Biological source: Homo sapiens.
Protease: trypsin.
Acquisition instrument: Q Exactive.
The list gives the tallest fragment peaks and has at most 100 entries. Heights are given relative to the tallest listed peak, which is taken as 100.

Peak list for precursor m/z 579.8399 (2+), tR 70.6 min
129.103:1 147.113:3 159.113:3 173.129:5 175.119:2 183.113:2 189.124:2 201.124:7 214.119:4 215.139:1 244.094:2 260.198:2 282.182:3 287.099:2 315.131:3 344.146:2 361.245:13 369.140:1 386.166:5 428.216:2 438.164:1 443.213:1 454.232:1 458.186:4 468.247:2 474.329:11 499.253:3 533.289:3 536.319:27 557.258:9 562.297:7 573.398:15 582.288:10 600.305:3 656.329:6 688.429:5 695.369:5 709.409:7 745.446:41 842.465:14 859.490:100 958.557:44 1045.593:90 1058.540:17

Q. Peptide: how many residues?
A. The peptide is 11 residues long.

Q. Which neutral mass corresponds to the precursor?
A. It comes to 1157.665 Da, via (m/z − 1.00728) × 2.

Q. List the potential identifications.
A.
* ISVNGDVITIK: 99%

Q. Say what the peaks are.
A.
y1-H2O: 129.103
y1: 147.113
a2: 173.129
b2-H2O: 183.113
b2: 201.124
internal VN: 214.119
internal IT: 215.139
y2: 260.198
b3-H2O: 282.182
internal NGD: 287.099
y3: 361.245
internal VNGD: 386.166
b5-NH3: 454.232
y4: 474.329
y5: 573.398
y6: 688.429
y7: 745.446
y8-NH3: 842.465
y8: 859.490
y9: 958.557
y10: 1045.593